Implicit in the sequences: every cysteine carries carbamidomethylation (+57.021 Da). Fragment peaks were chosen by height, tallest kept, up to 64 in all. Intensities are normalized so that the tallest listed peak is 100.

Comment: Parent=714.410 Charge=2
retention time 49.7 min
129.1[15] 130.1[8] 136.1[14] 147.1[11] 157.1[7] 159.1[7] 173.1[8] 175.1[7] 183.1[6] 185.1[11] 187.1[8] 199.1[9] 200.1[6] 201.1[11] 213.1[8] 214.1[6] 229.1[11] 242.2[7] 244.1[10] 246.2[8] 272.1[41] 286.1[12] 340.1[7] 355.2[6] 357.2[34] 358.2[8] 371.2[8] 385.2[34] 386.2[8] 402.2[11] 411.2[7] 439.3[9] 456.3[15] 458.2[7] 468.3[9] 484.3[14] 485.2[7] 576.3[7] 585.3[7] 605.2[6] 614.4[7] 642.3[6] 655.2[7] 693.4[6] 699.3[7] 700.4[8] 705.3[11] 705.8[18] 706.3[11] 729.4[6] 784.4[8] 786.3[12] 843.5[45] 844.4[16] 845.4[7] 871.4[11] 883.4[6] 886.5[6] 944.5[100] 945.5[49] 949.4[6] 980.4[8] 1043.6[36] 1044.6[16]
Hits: unidentified

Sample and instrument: Proteolysis was carried out with trypsin. Note that the instrument was Orbitrap Fusion. Fragments were measured at unit resolution, so match them within 0.5 m/z.